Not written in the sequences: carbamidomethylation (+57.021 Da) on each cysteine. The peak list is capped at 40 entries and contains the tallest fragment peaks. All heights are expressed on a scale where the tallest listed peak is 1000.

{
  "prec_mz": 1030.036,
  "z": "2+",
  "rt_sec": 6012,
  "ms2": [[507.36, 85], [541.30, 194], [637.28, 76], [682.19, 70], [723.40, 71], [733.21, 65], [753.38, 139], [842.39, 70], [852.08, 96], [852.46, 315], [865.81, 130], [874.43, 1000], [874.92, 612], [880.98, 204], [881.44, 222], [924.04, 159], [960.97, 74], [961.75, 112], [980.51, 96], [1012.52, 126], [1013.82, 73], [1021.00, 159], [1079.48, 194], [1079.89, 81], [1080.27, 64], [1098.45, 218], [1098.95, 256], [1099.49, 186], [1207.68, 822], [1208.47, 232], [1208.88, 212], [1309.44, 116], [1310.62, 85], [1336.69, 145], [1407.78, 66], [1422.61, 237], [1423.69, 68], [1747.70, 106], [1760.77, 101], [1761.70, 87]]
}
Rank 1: LVVPENAEPGM[+15.9949]SLTFTLPK
ID confidence: 90%
Modifications: oxidation on M11; Matched intensity: 38%; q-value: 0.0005; Organism: Prymnesium parvum; Observed mass: 2058.057 Da; Residues the ladder does not order: L1-V2, P4-N6, P9-K19
Ion assignments: b7 at 723.40 | b8 at 852.46 | y16++ at 874.43 | y17++ at 924.04 | precursor-H2O++ at 1021.00 | y11 at 1207.68 | y12 at 1336.69 | y13 at 1407.78 | y16 at 1747.70

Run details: Species sampled: Prymnesium parvum. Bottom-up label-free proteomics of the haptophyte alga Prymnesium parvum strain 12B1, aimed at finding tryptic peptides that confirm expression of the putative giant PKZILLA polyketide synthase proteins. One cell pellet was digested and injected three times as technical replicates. Sample conditions: strain: 12B1; material: lyophilized cell pellet; extract: tryptic peptides (urea/SDS lysate). Digestion: trypsin. Mass spectrometer Orbitrap Fusion, fragmentation CID. Fragment tolerance: 0.5 m/z.